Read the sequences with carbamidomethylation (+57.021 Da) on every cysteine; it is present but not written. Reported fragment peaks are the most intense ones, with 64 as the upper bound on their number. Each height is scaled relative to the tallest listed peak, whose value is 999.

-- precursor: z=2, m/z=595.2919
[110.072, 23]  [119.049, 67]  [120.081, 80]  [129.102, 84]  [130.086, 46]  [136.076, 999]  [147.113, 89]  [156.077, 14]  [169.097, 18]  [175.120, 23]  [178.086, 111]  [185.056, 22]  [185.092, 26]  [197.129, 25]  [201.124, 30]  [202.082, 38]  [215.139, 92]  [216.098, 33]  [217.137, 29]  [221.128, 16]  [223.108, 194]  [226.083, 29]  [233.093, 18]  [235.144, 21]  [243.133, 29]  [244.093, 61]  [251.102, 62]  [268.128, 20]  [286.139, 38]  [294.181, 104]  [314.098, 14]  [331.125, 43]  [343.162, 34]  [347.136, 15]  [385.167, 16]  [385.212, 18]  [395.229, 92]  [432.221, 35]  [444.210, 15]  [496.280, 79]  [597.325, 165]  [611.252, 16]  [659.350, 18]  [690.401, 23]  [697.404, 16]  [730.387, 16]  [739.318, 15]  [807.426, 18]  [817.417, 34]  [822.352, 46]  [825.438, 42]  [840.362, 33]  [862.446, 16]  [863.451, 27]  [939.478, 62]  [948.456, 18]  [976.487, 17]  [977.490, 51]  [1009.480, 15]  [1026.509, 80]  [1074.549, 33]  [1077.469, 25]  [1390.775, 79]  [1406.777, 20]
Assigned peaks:
y1 147.113
y2 294.181
y3 395.229
y4 496.280
y5 597.325
y7 825.438
y8 939.478
y9 1026.509
b2 251.102
y1-H2O 129.102
y1-NH3 130.086
y7-H2O 807.426
y9-NH3 1009.480
b2-H2O 233.093
b3-H2O 347.136
a2 223.108
internal VT 201.124
internal SN 202.082
internal NE-CO 216.098
internal NE-H2O 226.083
internal NE 244.093
internal SNE 331.125
internal NEV 343.162
internal NEVT 444.210
F immonium 120.081
Y immonium 136.076
Proposed peptide: YSNEVTTTFK
Probability correct: 99%
Chemical formula: C53H80N12O19; Mass error: +2.5 ppm; Intensity explained: 69%; Measured neutral mass: 1188.569 Da

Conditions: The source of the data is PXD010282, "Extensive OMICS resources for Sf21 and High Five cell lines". Organisms in this study: Spodoptera frugiperda and Trichoplusia ni. The sample: strain: Sf21; material: cells; extract: tryptic peptides, high pH reversed-phase prefractionated; method: MaxQuant Andromeda peak list, HCD FTMS. The protease here was trypsin. The peak lists were processed by MaxQuant, which moves fragments of known charge to their 1+ m/z.